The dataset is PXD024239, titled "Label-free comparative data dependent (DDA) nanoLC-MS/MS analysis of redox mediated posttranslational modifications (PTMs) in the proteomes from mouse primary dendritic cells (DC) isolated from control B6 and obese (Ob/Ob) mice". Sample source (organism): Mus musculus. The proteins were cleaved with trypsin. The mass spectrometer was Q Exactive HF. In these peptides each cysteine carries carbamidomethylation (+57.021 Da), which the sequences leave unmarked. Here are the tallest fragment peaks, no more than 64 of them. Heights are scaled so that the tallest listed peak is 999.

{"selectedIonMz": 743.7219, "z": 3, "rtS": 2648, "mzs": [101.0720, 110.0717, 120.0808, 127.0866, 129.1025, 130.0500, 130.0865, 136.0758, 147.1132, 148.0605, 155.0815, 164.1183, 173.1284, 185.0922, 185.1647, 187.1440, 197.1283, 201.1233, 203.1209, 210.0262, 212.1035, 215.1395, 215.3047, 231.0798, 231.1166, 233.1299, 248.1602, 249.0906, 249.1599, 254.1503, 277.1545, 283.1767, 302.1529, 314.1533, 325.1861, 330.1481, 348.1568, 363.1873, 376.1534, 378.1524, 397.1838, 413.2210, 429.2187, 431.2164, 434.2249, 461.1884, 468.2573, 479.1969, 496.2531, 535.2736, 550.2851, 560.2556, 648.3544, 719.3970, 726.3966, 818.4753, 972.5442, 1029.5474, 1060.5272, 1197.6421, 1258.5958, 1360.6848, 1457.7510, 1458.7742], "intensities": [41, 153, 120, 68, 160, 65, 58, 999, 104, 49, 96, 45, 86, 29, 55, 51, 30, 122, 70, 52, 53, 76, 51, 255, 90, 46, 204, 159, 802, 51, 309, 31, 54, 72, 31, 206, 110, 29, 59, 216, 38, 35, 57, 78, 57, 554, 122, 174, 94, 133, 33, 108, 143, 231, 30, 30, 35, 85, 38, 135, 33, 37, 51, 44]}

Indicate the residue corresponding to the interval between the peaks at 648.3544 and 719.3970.
With a residue mass of 71.0371, alanine (A) matches the gap of 71.0426.

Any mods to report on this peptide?
No, none to report.

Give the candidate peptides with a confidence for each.
YLVTGTHPYPAGPGVALTADTK (confidence 0.99)

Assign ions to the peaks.
110.07 immonium H | 127.09 int(GP-28) | 129.10 y1-18 | 130.09 y1-17 | 136.08 immonium Y | 147.11 y1 | 155.08 int(GP) | 173.13 int(VT-28) | 187.14 int(LT-28) | 197.13 int(LT-18) | 201.12 int(VT) | 212.10 int(GPG) | 215.14 int(LT) | 248.16 y2 | 249.16 a2 | 254.15 int(PGV) | 277.15 b2 | 325.19 int(PGVA) | 363.19 y3 | 397.18 int(TGTH) | 434.22 y4 | 535.27 y5 | 648.35 y6 | 719.40 y7 | 818.48 y8 | 972.54 y10 | 1029.55 y11 | 1197.64 y13 | 1360.68 y14 | 1457.75 y15

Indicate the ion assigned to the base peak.
That's immonium Y at m/z 136.0758, in other words the immonium ion of tyrosine.

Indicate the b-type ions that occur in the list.
b2.

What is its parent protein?
Pleiotropic regulator 1 (Plrg1, Q922V4), residues 92 to 113.

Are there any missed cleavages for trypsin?
No, none.